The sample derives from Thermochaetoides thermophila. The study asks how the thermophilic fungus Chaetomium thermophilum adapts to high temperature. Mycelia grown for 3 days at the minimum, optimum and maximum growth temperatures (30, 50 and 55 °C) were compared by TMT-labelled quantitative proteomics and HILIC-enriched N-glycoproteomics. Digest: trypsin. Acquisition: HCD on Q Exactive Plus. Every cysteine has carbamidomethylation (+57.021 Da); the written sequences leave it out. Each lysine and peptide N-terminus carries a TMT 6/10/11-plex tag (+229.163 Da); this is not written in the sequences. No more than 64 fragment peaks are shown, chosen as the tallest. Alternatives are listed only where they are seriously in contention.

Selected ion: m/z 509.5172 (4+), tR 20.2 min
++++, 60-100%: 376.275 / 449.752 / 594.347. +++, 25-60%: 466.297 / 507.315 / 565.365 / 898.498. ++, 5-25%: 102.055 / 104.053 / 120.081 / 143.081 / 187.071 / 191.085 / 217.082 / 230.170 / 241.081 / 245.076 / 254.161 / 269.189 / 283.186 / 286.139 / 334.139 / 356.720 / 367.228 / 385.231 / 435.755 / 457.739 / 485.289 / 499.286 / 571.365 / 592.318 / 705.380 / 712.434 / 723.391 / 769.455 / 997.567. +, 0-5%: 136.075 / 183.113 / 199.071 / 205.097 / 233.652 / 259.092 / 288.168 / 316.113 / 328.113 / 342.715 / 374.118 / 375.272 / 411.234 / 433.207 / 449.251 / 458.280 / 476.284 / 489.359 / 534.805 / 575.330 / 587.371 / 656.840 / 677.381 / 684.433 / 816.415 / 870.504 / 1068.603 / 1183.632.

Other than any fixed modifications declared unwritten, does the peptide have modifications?
Negative.

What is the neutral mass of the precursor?
With 1.00728 as the proton mass, (m/z − 1.00728) × 4 = 2034.040 Da.

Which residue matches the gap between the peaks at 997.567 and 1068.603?
The gap comes to 71.036. The residue that fits is alanine (A), residue mass 71.037.

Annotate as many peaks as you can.
102.055 (immonium E), 104.053 (immonium M), 120.081 (immonium F), 187.071 (int(GE)), 199.071 (int(ES-H2O)), 205.097 (int(FG)), 217.082 (int(ES)), 230.170 (whole tag), 233.652 (b2++), 241.081 (int(EE-H2O)), 245.076 (int(DE)), 254.161 (y2++), 259.092 (int(EE)), 283.186 (b3++), 286.139 (int(GEV)), 316.113 (int(ADE)), 334.139 (int(FGE)), 356.720 (b4++), 367.228 (b1), 374.118 (int(DEE)), 376.275 (y1), 385.231 (b5++), 433.207 (int(VFGE)), 449.752 (b6++), 466.297 (b2), 499.286 (b7++), 507.315 (y2), 534.805 (b8++), 565.365 (b3), 592.318 (b9++), 594.347 (y3), 656.840 (b10++), 705.380 (y4-H2O), 712.434 (b4), 723.391 (y4), 769.455 (b5), 870.504 (a6), 898.498 (b6), 997.567 (b7), 1068.603 (b8), 1183.632 (b9)

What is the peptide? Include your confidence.
HVVFGEVADEESMK (0.99)

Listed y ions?
y1, y2, y3 and y4.

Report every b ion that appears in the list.
b1, b2, b3, b4, b5, b6, b7, b8, b9 and b10.

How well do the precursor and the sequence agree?
A theoretical m/z of 509.5197 puts the error at -4.9 ppm.

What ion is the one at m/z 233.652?
The ion at m/z 233.652 is b2++, corresponding to the first 2 residues (HV), charge 2+.